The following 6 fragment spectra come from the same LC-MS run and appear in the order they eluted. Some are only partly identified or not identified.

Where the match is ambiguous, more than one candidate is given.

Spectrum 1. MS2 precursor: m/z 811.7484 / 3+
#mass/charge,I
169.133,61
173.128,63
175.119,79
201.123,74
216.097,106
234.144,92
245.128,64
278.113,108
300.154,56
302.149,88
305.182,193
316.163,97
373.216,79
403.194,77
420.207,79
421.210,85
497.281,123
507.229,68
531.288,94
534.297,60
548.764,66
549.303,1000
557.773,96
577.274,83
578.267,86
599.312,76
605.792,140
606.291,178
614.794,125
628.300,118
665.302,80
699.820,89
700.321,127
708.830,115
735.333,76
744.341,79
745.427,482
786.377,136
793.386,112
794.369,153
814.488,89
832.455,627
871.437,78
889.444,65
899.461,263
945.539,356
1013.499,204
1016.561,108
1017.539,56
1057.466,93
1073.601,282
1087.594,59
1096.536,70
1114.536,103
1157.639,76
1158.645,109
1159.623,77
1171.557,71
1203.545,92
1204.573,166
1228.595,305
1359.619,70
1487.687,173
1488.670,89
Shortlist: {"RIGEGDTGLNTGGMGAISPVPFASK picked at isotope +1": 0.99}
Cleavages seen: 15 of 24
Fragment matches:
* 549.303 = y5
* 832.455 = y8
* 745.427 = y7
* 945.539 = y9
* 1228.595 = b13
* 1073.601 = y11
* 899.461 = b9
* 1013.499 = b10
* 305.182 = y3
* 606.291 = b13-NH3²⁺
* 1487.687 = b16
* 605.792 = b13-H2O²⁺
* 786.377 = b8
* 700.321 = b15-NH3²⁺
* 614.794 = b13²⁺
* 628.300 = b6
* 708.830 = b15²⁺
* 1016.561 = y10
* 216.097 = int NT
* 1114.536 = b11
* 316.163 = int PFA
* 557.773 = b11²⁺
* 531.288 = y5-H2O
* 234.144 = y2
* 699.820 = b15-H2O²⁺
* 577.274 = b12-H2O²⁺
* 744.341 = b16²⁺
* 373.216 = y7²⁺
* 403.194 = int PFAS
* 735.333 = b16-H2O²⁺
* 201.123 = int IS
* 1171.557 = b12
* 1359.619 = b14
* 1096.536 = b11-H2O
* 548.764 = b11-H2O²⁺
* 245.128 = int PF
* 173.128 = int IS-CO
* 300.154 = int IGE

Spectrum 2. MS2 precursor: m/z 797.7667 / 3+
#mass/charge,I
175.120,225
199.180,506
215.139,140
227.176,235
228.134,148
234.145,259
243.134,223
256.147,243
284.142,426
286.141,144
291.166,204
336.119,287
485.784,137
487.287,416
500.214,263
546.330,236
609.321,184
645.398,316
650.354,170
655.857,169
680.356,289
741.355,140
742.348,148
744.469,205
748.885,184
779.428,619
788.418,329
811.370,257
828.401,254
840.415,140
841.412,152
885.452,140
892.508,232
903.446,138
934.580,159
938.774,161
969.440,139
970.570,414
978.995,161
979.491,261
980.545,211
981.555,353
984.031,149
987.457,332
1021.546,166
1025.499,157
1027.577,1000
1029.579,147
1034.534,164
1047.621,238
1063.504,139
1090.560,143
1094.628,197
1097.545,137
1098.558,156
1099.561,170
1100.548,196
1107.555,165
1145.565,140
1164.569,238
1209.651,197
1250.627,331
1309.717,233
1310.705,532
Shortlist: {"MHLNIAVLEGDGIGPEVVAQSIK picked at isotope +1": 0.98}
Cleavages seen: 11 of 22
Fragment matches:
* 1027.577 = y10
* 779.428 = b7
* 970.570 = y9
* 1250.627 = b12
* 645.398 = y6
* 680.356 = b6
* 546.330 = y5
* 892.508 = b8
* 744.469 = y7
* 609.321 = b5
* 1021.546 = b9
* 228.134 = int GIG
* 286.141 = int DGI
* 485.784 = y9²⁺

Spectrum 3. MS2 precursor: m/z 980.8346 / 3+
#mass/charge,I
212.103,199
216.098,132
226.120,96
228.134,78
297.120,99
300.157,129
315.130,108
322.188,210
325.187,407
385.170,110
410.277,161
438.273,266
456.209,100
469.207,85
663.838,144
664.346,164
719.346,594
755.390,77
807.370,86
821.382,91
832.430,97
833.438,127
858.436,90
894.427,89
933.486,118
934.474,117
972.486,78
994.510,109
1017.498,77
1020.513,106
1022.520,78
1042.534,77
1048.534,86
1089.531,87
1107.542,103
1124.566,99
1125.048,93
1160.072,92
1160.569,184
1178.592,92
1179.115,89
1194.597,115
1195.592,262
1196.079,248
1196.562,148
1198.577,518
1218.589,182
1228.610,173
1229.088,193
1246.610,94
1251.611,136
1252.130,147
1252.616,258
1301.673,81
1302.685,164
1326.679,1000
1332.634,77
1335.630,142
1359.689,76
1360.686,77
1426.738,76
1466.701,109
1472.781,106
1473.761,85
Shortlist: {"IPNIIAAAE(me)ITNADAIHPGYGFLSENSK": 0.35, "anything else": 0.65}
Fragment matches:
* 1198.577 = y11
* 325.187 = b3
* 438.273 = b4
* 1195.592 = y23²⁺
* 322.188 = int AIH
* 1160.569 = y22²⁺ M+1
* 410.277 = a4
* 1252.130 = y24²⁺
* 1335.630 = y12
* 300.157 = int DAI
* 1124.566 = y21²⁺
* 1160.072 = y22²⁺
* 1017.498 = y19²⁺

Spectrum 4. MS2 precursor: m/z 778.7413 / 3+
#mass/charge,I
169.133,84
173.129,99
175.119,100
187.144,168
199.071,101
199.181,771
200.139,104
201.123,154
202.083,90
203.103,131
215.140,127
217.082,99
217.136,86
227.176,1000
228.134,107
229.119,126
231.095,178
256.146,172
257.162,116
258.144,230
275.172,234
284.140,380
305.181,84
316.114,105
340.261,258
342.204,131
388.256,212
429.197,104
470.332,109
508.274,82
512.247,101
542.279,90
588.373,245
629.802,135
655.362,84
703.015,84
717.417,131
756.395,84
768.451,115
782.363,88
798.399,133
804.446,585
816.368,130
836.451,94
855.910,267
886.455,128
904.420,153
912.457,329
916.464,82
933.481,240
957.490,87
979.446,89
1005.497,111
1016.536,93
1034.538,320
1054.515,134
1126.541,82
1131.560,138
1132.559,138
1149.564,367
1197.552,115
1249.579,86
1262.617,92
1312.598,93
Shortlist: {"ILILDEATSNLDTESESLIQK picked at isotope +2": 0.65, "ILILDEATSN(deam)LDTESESLIQK picked at isotope +1": 0.30}
The extra dalton could be deamidation or an isotope peak.
Fragment matches (first sequence):
* 227.176 = b2
* 199.181 = a2
* 804.446 = y7
* 1149.564 = y10
* 1034.538 = y9
* 340.261 = b3
* 588.373 = y5
* 275.172 = y2
* 258.144 = y2-NH3
* 388.256 = y3
* 201.123 = int SL
* 1131.560 = y10-H2O
* 1132.559 = y10-H2O M+1
* 717.417 = y6
* 342.204 = int ILD
* 229.119 = int LD
* 257.162 = y2-H2O
* 768.451 = b7
* 228.134 = int NL
* 316.114 = int DEA
* 200.139 = int NL-CO
* 429.197 = int LDEA
* 199.071 = int DT-H2O
* 217.082 = int DT
* 173.129 = int SL-CO
* 1016.536 = y9-H2O
* 202.083 = int SN
* 916.464 = y8-NH3

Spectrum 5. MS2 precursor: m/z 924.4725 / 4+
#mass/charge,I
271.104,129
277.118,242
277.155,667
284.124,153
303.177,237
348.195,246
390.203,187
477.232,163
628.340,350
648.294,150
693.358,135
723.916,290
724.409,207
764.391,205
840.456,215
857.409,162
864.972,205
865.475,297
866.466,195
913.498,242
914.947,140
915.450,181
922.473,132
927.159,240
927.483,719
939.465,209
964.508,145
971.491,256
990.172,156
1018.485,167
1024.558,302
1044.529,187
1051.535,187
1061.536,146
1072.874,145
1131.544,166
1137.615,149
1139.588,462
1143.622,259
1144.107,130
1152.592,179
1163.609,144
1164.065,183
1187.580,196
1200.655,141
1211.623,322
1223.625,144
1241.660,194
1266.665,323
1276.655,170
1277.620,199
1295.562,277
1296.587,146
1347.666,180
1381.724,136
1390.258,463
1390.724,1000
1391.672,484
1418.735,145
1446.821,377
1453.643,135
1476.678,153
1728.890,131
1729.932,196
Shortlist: {"YIAEFTGMPFITAENKFEALAAHDAIVESHGALK picked at isotope +3": 0.80, "YIAEFTGMPFITAEN(deam)KFEALAAHDAIVESHGALK picked at isotope +2": 0.10}
The extra dalton could be deamidation or an isotope peak.
Fragment matches (first sequence):
* 277.155 = b2
* 1139.588 = y11
* 1211.623 = y23²⁺
* 1024.558 = y10
* 348.195 = b3
* 927.159 = y26³⁺
* 840.456 = y8
* 866.466 = y17²⁺
* 1164.065 = b21-H2O²⁺
* 1152.592 = y22-NH3²⁺
* 1276.655 = y12
* 477.232 = b4
* 1418.735 = y14
* 1381.724 = y26-NH3²⁺

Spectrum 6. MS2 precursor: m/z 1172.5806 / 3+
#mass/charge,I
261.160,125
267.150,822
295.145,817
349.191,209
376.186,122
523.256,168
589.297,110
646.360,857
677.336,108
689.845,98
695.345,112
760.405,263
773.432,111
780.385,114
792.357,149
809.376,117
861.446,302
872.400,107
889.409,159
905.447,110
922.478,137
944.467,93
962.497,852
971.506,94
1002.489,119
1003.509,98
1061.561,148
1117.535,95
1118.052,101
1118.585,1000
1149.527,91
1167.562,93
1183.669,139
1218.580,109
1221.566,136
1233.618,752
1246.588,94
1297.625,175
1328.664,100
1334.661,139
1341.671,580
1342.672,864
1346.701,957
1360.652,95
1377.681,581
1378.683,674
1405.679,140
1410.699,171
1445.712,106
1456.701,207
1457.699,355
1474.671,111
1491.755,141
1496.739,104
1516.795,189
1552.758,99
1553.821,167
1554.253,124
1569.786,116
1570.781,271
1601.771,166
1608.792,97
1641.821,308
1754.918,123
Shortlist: {"FFIDTANLDEIKEAQDM(ox)GILDGVTTNPSLMAK picked at isotope +2": 0.90}
Cleavages seen: 17 of 31
Fragment matches:
* 1118.585 = y11
* 1346.701 = y13
* 646.360 = y6
* 962.497 = y9
* 267.150 = a2
* 295.145 = b2
* 1233.618 = y12
* 1377.681 = b25²⁺
* 861.446 = y8
* 760.405 = y7
* 349.191 = y3
* 1516.795 = y15
* 523.256 = b4
* 1601.771 = y30-NH3²⁺
* 792.357 = b7-NH3
* 1061.561 = y10
* 922.478 = b8
* 261.160 = int FI
* 376.186 = int FID
* 809.376 = b7
* 695.345 = b6
* 905.447 = b8-NH3
* 1218.580 = b22-NH3²⁺
* 677.336 = b6-H2O
* 1445.712 = y27²⁺
* 1118.052 = y21²⁺
* 1149.527 = b10-NH3

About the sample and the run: Sample organism: Maribacter sp. MAR_2009_72. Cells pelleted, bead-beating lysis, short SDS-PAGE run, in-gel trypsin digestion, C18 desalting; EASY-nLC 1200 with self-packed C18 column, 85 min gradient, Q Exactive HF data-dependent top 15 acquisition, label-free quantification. The proteins had been digested by trypsin. Acquired on Q Exactive HF with HCD.